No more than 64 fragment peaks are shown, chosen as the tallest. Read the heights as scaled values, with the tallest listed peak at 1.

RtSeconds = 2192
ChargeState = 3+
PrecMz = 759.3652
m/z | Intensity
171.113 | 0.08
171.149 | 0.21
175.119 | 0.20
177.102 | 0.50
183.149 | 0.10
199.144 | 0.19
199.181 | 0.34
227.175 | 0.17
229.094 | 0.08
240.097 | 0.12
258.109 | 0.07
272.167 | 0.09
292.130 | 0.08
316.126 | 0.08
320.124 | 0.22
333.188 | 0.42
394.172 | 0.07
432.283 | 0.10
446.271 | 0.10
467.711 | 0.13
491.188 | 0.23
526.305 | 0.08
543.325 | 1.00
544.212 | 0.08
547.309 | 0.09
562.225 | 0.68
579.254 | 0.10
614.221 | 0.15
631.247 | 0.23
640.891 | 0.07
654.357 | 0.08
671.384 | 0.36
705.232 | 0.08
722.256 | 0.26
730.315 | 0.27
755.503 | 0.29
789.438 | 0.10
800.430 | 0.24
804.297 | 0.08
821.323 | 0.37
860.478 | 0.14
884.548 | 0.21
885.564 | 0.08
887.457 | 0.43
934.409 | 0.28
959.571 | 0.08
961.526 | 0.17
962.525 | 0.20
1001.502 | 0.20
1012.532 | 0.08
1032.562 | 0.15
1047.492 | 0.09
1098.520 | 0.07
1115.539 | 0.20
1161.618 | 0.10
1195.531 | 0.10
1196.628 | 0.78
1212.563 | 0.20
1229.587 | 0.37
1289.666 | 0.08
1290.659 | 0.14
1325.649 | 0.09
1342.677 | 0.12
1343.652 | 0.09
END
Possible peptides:
#1 (cam)-FDGNAC(cam)VILNNNSEQPIGTR, probability 25%
#2 (cam)-FDGNAC(cam)VLLNNNSEQPIGTR, probability 25%
#3 FD(cam)GNAC(cam)VILNNNSEQPIGTR, probability 20%
Annotated peaks, assuming the first: {"y1": 175.119, "y3": 333.188, "y4": 446.271, "y5": 543.325, "y5^2": 272.167, "y6": 671.384, "y7": 800.430, "y8": 887.457, "y9": 1001.502, "y10": 1115.539, "y11": 1229.587, "y12": 1342.677, "b2": 320.124, "b4": 491.188, "b5": 562.225, "b6": 722.256, "b7": 821.323, "b8": 934.409, "b9": 1047.492, "y6-NH3": 654.357, "y10-NH3": 1098.520, "y11-NH3": 1212.563, "y12-NH3": 1325.649, "b5-H2O": 544.212, "b6-NH3": 705.232, "b7-NH3": 804.297, "a1": 177.102, "a2": 292.130, "int. IG": 171.113, "int. IL-CO": 199.181, "int. IL": 227.175, "int. NN": 229.094, "int. EQ-H2O": 240.097, "int. EQ": 258.109, "int. NNS": 316.126}

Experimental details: Experimental condition: method: data-dependent acquisition. Enzymatic digestion was performed using trypsin. Fragmented by HCD.